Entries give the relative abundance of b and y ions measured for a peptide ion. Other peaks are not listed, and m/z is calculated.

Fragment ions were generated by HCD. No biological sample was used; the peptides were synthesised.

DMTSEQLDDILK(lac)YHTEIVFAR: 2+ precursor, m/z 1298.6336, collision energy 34
175.119;45.0% [y1]
246.156;14.6% [y2]
247.075;26.0% [b2]
348.122;26.4% [b3]
393.224;29.0% [y3]
492.293;25.1% [y4]
564.197;11.9% [b5]
605.377;30.3% [y5]
734.420;16.0% [y6]
805.340;8.9% [b7]
835.467;47.0% [y7]
972.526;96.2% [y8]
1135.589;100.0% [y9]
1335.706;74.5% [y10]
1448.790;68.8% [y11]
1561.874;25.2% [y12]
1676.901;24.4% [y13]
1791.928;37.5% [y14]
1905.012;23.9% [y15]

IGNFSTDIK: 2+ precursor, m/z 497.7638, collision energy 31
147.113;24.2% [y1]
171.113;33.7% [b2]
260.197;45.4% [y2]
282.155;1.3% [y5²⁺]
285.156;15.2% [b3]
355.690;1.2% [y6²⁺]
375.224;8.8% [y3]
432.224;2.3% [b4]
476.271;14.1% [y4]
519.256;2.5% [b5]
563.304;36.5% [y5]
620.304;0.4% [b6]
710.372;23.8% [y6]
735.331;3.5% [b7]
824.415;27.7% [y7]
848.415;0.2% [b8]
881.436;100.0% [y8]

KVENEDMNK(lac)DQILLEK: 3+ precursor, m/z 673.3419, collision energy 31
147.113;79.3% [y1]
228.171;15.9% [b2]
276.155;50.2% [y2]
300.653;4.0% [b5²⁺]
308.207;1.5% [y5²⁺]
357.213;28.6% [b3]
372.237;4.2% [y6²⁺]
389.239;52.3% [y3]
471.256;9.3% [b4]
502.324;72.7% [y4]
529.808;4.7% [y8²⁺]
580.766;45.2% [b9²⁺]
586.830;5.0% [y9²⁺]
600.299;19.7% [b5]
615.408;47.3% [y5]
638.280;6.7% [b10²⁺]
715.326;72.5% [b6]
743.466;39.7% [y6]
758.851;5.2% [b12²⁺]
846.366;24.9% [b7]
858.493;100.0% [y7]
871.935;2.5% [b14²⁺]
960.409;25.8% [b8]
1058.609;15.7% [y8]
1160.525;1.3% [b9]
1172.652;18.1% [y9]
1275.552;0.9% [b10]

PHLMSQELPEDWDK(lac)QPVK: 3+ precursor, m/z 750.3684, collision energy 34
147.113;63.8% [y1]
235.119;65.1% [b2]
246.181;9.8% [y2]
343.234;77.1% [y3]
348.203;31.9% [b3]
412.192;13.0% [b7²⁺]
471.293;11.2% [y4]
479.243;21.1% [b4]
657.322;31.6% [y10²⁺]
671.409;32.8% [y5]
694.334;43.5% [b6]
786.436;32.4% [y6]
823.377;100.0% [b7]
936.461;41.1% [b8]
972.515;39.3% [y7]
1087.542;55.2% [y8]
1216.584;22.8% [y9]
1313.637;74.9% [y10]

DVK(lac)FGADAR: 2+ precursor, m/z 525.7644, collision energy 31
175.119;14.1% [y1]
215.103;14.8% [b2]
245.124;0.4% [y5²⁺]
246.156;78.1% [y2]
415.219;39.7% [b3]
418.717;14.0% [y7²⁺]
432.220;4.3% [y4]
468.251;2.0% [y8²⁺]
489.242;74.6% [y5]
562.287;0.9% [b4]
636.310;100.0% [y6]
690.346;1.0% [b6]
836.426;52.4% [y7]
935.495;2.0% [y8]

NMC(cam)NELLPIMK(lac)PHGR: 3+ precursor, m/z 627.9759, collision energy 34
175.119;16.2% [y1]
232.140;6.0% [y2]
233.630;3.0% [y4²⁺]
246.091;6.5% [b2]
333.688;1.8% [y5²⁺]
369.199;2.3% [y3]
399.208;2.6% [y6²⁺]
455.750;1.9% [y7²⁺]
466.252;50.6% [y4]
504.276;31.2% [y8²⁺]
560.818;4.3% [y9²⁺]
666.368;17.3% [y5]
797.409;40.8% [y6]
910.493;12.1% [y7]
1007.545;100.0% [y8]
1120.630;10.6% [y9]
1233.714;2.5% [y10]

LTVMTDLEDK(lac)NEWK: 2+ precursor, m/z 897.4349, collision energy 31
147.113;29.5% [y1]
215.139;93.2% [b2]
314.207;40.6% [b3]
333.192;36.3% [y2]
462.235;29.3% [y3]
546.296;4.7% [b5]
567.277;5.2% [y8²⁺]
576.278;36.3% [y4]
661.323;12.3% [b6]
666.821;1.5% [b11²⁺]
675.315;6.0% [y10²⁺]
774.407;0.8% [b7]
776.394;55.3% [y5]
790.369;1.3% [y12²⁺]
891.421;44.9% [y6]
1020.463;73.0% [y7]
1133.547;31.5% [y8]
1248.574;58.8% [y9]
1332.635;6.1% [b11]
1349.622;100.0% [y10]
1480.662;37.7% [y11]
1579.731;13.8% [y12]
1680.779;1.3% [y13]

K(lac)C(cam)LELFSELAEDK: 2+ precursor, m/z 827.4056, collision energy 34
147.113;24.0% [y1]
262.140;58.1% [y2]
391.182;35.3% [y3]
462.219;70.7% [y4]
575.304;56.9% [y5]
704.346;21.3% [y6]
791.378;66.7% [y7]
938.447;100.0% [y8]
1051.531;91.0% [y9]
1180.573;76.4% [y10]
1293.657;77.5% [y11]

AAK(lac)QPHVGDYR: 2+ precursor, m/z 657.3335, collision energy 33
143.081;3.0% [b2]
175.119;14.5% [y1]
338.182;80.4% [y2]
343.198;39.0% [b3]
373.683;9.9% [y6²⁺]
422.209;16.7% [y7²⁺]
510.231;15.1% [y4]
609.299;17.2% [y5]
746.358;10.1% [y6]
843.411;100.0% [y7]
971.469;1.9% [y8]

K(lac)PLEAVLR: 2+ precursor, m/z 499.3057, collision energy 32
175.119;40.9% [y1]
288.203;11.3% [y2]
294.179;1.5% [y5²⁺]
298.176;25.3% [b2]
350.721;3.5% [y6²⁺]
387.271;8.1% [y3]
399.248;59.1% [y7²⁺]
411.260;20.2% [b3]
458.309;23.1% [y4]
540.303;9.7% [b4]
587.351;52.2% [y5]
611.340;3.0% [b5]
700.435;62.3% [y6]
710.408;4.9% [b6]
797.488;100.0% [y7]
823.492;0.3% [b7]

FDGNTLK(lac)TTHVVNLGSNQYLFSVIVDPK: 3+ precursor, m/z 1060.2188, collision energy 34
147.113;15.9% [y1]
244.166;100.0% [y2]
263.103;10.9% [b2]
320.124;4.5% [b3]
359.193;12.1% [y3]
458.261;11.8% [y4]
535.215;5.4% [b5]
571.345;17.5% [y5]
648.299;5.6% [b6]
670.413;7.6% [y6]
757.445;12.2% [y7]
904.514;27.2% [y8]
1017.598;16.7% [y9]
1180.661;16.4% [y10]
1187.569;10.0% [b10]
1286.638;8.5% [b11]
1385.706;6.2% [b12]
1499.749;6.8% [b13]
1612.833;7.7% [b14]

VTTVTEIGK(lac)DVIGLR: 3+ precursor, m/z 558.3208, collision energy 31
175.119;43.7% [y1]
201.123;24.7% [b2]
229.658;15.9% [y4²⁺]
288.203;3.7% [y2]
302.171;10.0% [b3]
345.224;69.3% [y3]
458.309;40.4% [y4]
502.287;8.1% [b5]
557.377;50.4% [y5]
558.793;15.8% [b10²⁺]
631.330;16.2% [b6]
672.404;100.0% [y6]
744.414;8.5% [b7]
872.520;10.4% [y7]
929.541;17.3% [y8]
1116.578;3.1% [b10]
1171.668;13.9% [y10]

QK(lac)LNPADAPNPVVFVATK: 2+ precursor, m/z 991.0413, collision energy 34
147.113;15.6% [y1]
248.160;21.5% [y2]
319.198;26.9% [y3]
329.182;100.0% [b2]
418.266;20.7% [y4]
442.266;43.0% [b3]
556.309;13.4% [b4]
565.334;32.2% [y5]
664.403;21.2% [y6]
860.524;41.8% [y8]
910.463;11.4% [b8]
1071.620;51.0% [y10]
1142.657;26.4% [y11]
1257.684;16.7% [y12]
1425.774;51.3% [y14]
1539.817;15.6% [y15]

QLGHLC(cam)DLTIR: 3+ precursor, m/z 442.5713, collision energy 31
175.119;70.9% [y1]
195.129;7.2% [y3²⁺]
242.150;4.2% [b2]
251.671;3.3% [y4²⁺]
288.203;84.5% [y2]
389.200;7.9% [y6²⁺]
389.251;100.0% [y3]
412.690;0.7% [b7²⁺]
436.230;3.9% [b4]
445.742;4.3% [y7²⁺]
502.335;49.1% [y4]
514.271;9.5% [y8²⁺]
542.782;24.4% [y9²⁺]
549.314;13.3% [b5]
617.362;37.4% [y5]
709.345;3.5% [b6]
777.392;51.0% [y6]
890.476;24.5% [y7]